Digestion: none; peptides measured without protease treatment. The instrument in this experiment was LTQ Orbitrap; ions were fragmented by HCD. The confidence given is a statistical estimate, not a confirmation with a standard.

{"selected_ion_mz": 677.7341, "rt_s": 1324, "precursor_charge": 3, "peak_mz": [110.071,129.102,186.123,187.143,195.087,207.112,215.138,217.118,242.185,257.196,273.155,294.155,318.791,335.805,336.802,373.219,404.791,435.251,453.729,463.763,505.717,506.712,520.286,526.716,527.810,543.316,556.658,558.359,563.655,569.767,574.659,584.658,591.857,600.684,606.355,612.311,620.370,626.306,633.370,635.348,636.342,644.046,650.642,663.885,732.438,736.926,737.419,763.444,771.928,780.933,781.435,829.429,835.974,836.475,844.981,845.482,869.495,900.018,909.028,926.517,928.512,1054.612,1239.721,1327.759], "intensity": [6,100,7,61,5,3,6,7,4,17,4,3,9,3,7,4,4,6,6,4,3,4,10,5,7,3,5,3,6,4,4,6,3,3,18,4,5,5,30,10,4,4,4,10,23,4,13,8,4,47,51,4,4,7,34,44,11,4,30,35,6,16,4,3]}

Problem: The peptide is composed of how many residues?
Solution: 18 residues.

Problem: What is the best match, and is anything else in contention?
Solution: TIKKSFSGKKGHVLFRPT (99%)

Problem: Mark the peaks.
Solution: 217.118 is y_2+ +PT, 373.219 is y_3+ +R, 520.286 is y_4+ +F, 633.370 is y_5+ +L, 732.438 is y_6+ +V, 869.495 is y_7+ +H, 435.251 is y_7++, 926.517 is y_8+ +G, 463.763 is y_8++, 1054.612 is y_9+ +K, 527.810 is y_9++, 591.857 is y_10++ +K, 1239.721 is y_11+ +G, 620.370 is y_11++, 663.885 is y_12++ +S, 737.419 is y_13++ +F, 780.933 is y_14++ +S, 844.981 is y_15++ +K, 563.655 is y_15+++, 909.028 is y_16++ +K, 606.355 is y_16+++, 644.046 is y_17+++ +I, 215.138 is b_2+ +TI, 558.359 is b_5+ +KKS, 771.928 is y_14-H2O++, 835.974 is y_15-H2O++, 836.475 is y_15-NH3++, 900.018 is y_16-H2O++, 187.143 is a_2+, 186.123 is internal-GK, 195.087 is internal-GH, 242.185 is internal-IK, 257.196 is internal-KK, 273.155 is internal-SGK, 294.155 is internal-GHV, 110.071 is immonium H, 781.435 is y_14++ M+1, 845.482 is y_15++ M+1